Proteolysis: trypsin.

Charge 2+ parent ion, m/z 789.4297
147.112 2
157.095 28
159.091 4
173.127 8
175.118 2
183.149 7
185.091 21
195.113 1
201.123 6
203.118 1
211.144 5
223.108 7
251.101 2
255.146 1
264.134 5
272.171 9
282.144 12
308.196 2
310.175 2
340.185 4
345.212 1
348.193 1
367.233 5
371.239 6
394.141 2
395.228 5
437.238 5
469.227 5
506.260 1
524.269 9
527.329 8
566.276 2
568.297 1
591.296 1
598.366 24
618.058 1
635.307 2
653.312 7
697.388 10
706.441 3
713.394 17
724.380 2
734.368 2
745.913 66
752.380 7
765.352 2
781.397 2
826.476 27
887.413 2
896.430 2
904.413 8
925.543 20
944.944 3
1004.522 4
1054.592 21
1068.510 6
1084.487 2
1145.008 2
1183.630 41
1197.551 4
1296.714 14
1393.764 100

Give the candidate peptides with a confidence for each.
SPPIEEVIDAGVVPR, very high

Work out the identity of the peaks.
157.095 [a2]; 175.118 [y1]; 183.149 [internal PI-CO]; 185.091 [b2]; 195.113 [internal PP]; 211.144 [internal PI]; 255.146 [y2-NH3]; 264.134 [b3-H2O]; 272.171 [y2]; 282.144 [b3]; 308.196 [internal PPI]; 340.185 [internal PIE]; 348.193 [y7-H2O++]; 367.233 [a4]; 371.239 [y3]; 395.228 [b4]; 437.238 [internal PPIE]; 469.227 [internal PIEE]; 506.260 [b5-H2O]; 524.269 [b5]; 527.329 [y5]; 568.297 [internal PIEEV]; 598.366 [y6]; 635.307 [b6-H2O]; 653.312 [b6]; 697.388 [y13++]; 713.394 [y7]; 734.368 [b7-H2O]; 745.913 [y14++]; 752.380 [b7]; 826.476 [y8]; 925.543 [y9]; 1054.592 [y10]; 1183.630 [y11]; 1296.714 [y12]; 1393.764 [y13]

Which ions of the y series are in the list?
y1, y2, y3, y5, y6, y7, y8, y9, y10, y11, y12, y13 and y14.

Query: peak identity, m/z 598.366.
Ion: y6. m/z: 598.366. Corresponds to the last 6 residues (AGVVPR), charge 1+.